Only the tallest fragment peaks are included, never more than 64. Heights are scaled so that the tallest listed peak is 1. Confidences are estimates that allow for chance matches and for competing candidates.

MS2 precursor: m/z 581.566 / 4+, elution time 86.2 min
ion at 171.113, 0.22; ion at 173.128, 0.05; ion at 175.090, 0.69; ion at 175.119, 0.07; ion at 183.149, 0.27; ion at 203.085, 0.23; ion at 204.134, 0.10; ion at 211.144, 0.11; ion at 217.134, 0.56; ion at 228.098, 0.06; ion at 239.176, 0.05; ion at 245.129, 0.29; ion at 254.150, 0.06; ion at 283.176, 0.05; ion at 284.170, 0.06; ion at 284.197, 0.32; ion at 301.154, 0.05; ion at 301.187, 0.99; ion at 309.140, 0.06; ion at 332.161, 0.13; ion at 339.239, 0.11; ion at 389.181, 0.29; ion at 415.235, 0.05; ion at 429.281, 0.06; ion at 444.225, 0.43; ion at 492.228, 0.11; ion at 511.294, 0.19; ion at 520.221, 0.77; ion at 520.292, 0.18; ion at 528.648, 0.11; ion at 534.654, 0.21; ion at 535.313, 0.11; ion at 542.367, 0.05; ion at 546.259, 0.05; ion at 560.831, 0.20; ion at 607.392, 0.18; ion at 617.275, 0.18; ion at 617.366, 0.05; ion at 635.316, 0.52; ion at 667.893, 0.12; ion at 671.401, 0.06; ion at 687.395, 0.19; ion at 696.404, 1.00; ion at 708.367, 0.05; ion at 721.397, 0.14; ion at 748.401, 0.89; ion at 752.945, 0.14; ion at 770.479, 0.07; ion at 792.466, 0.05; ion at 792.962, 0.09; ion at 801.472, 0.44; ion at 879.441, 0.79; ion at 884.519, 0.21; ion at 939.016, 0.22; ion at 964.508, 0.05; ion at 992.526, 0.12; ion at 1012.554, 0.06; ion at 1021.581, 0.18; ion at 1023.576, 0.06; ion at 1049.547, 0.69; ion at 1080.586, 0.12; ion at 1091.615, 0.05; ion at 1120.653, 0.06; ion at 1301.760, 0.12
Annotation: a2 = 175.090 | b2 = 203.085 | y2 = 204.134 | y3-H2O = 283.176 | y3 = 301.187 | int. PFS = 332.161 | int. LKP = 339.239 | int. PFSG = 389.181 | y4 = 429.281 | y9++ = 511.294 | int. PFSGM = 520.221 | y15+++ = 534.654 | y5 = 542.367 | y10++ = 560.831 | int. PFSGMP = 617.275 | y11++ = 617.366 | y12++ = 667.893 | y6 = 671.401 | y13-H2O++ = 687.395 | y13++ = 696.404 | y14++ = 752.945 | y7 = 770.479 | y15-H2O++ = 792.466 | y15-NH3++ = 792.962 | y15++ = 801.472 | y8 = 884.519 | y18++ = 939.016 | y19++ = 1012.554 | y9 = 1021.581 | y10 = 1120.653
Proposed peptide: AMPFSGMPIGTIVHNVELKPGK
Confidence: very strong, 99%
Modifications: none
Backbone bonds with an ion: 17 of 21
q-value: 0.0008
Neutral mass: 2322.235 Da
Cleavage: one end was not made by the enzyme
Order taken from the database: A1-M2, S5-M7, G21-K22

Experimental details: The sample comes from Paracoccus denitrificans SD1. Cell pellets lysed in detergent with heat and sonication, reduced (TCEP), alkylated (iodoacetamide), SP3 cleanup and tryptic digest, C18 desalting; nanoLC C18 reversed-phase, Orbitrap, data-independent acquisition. Sample conditions: material: cells. Proteins were cut into peptides with trypsin. Peptides were fragmented with HCD and the spectra were recorded on Orbitrap Exploris 480.